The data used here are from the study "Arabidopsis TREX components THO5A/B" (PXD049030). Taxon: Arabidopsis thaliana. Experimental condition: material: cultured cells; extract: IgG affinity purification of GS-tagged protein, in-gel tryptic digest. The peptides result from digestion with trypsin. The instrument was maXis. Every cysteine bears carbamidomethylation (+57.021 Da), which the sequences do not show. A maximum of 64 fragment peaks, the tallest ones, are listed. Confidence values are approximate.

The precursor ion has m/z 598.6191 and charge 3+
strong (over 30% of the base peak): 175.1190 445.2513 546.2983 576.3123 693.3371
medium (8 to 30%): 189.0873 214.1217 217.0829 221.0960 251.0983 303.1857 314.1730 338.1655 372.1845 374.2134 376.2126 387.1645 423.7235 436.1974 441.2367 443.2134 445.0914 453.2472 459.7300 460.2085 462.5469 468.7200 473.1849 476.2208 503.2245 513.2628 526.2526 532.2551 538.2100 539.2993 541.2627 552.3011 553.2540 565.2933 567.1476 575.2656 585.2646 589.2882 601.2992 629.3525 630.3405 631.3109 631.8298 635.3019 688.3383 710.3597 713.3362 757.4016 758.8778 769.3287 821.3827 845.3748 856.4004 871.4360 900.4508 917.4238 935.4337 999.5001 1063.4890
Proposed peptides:
1. SETSGLGVGAGGQM[Oxidation]TAAQR 99%
PTMs: oxidation on M14
Elemental formula: C70H120N24O29S
Calculated mass: 1792.8374 Da
Precursor error: -1.1 ppm
Order taken from the database: S1-E2, T3-L6, G7-V8, G9-A10, A17-Q18
Marked peaks:
y_1 175.1190
y_3 374.2134
y_4 445.2513
y_5 546.2983
y_6 693.3371
y_7 821.3827
y_9 935.4337
y_11 1063.4890
y_11^2 532.2551
b_2 217.0829
b_6 575.2656
y_6-H2O^2 338.1655
y_9-CH4SO 871.4360
y_9-H2O 917.4238
y_11-CH4SO 999.5001
y_13-H2O^2 601.2992
b_8-H2O 713.3362
a_2 189.0873
TAAQ internal 372.1845